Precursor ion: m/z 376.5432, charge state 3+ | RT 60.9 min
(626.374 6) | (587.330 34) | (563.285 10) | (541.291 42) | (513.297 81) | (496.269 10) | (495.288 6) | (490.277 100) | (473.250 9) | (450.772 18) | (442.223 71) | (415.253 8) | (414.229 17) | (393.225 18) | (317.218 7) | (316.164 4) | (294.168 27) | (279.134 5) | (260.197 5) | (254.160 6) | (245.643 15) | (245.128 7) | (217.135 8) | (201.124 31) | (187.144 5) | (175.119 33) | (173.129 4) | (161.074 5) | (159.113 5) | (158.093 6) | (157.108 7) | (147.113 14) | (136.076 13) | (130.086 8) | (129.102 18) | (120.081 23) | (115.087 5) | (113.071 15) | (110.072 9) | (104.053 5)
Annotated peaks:
- M immonium, 104.053
- F immonium, 120.081
- y1-18, 157.108
- y1-17, 158.093
- y1, 175.119
- internal-PF-28, 217.135
- internal-PF, 245.128
- y4^2, 245.643
- b2, 254.160
- y5^2, 294.168
- internal-PFA, 316.164
- y3, 393.225
- a4, 414.229
- b4, 442.223
- y4-17, 473.250
- y4, 490.277
- a5, 513.297
- b5, 541.291
- y5, 587.330
Shortlist:
1) RPMGVPPFAR, probability 99%
Molecular formula: C51H82N16O11S | Calculated mass: 1126.6070 Da | Mass error: +0.7 ppm | Matched intensity: 71% | Cleavages seen: 6 of 9 | Observed mass: 1126.608 Da | Termini: one end was not made by the enzyme

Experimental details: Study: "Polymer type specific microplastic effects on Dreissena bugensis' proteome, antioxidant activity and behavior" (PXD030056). Taxonomy: Dreissena rostriformis bugensis. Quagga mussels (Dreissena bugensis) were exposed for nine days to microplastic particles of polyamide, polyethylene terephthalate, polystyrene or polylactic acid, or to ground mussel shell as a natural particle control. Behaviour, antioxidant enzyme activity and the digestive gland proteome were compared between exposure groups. Experimental condition: material: digestive gland. Proteins were cut into peptides with trypsin. MS/MS acquired on Q Exactive HF-X.